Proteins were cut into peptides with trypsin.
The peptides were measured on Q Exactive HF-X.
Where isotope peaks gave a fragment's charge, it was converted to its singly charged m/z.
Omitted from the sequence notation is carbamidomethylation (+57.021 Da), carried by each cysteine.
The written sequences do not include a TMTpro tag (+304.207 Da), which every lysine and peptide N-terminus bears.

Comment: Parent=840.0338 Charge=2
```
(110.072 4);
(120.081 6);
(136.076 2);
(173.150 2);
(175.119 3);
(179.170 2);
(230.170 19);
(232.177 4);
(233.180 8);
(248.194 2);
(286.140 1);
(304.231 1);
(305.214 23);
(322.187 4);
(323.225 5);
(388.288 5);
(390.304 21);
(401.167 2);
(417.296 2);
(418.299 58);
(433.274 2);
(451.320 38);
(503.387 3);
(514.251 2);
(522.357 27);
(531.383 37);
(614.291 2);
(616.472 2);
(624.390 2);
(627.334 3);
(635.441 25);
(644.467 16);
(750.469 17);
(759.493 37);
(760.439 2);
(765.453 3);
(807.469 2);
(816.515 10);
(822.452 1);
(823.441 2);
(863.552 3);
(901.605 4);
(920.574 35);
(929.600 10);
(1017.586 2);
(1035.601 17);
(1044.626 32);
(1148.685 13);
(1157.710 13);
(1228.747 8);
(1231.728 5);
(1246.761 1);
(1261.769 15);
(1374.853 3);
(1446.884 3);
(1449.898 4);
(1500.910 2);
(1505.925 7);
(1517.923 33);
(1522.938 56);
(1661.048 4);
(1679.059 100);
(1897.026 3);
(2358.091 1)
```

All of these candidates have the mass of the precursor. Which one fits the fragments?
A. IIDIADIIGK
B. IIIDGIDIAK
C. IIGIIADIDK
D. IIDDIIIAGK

B, sequence IIIDGIDIAK.

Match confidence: 99%
Fragment assignments:
m/z 451.320: y1
m/z 522.357: y2
m/z 635.441: y3
m/z 750.469: y4
m/z 863.552: y5
m/z 920.574: y6
m/z 1035.601: y7
m/z 1148.685: y8
m/z 1261.769: y9
m/z 418.299: b1
m/z 531.383: b2
m/z 644.467: b3
m/z 759.493: b4
m/z 816.515: b5
m/z 929.600: b6
m/z 1044.626: b7
m/z 1157.710: b8
m/z 1228.747: b9
m/z 1017.586: y7-H2O
m/z 390.304: a1
m/z 503.387: a2
m/z 616.472: a3
m/z 901.605: a6
m/z 1679.059: precursor
m/z 286.140: internal-IDG
m/z 401.167: internal-DGID
m/z 305.214: tag ion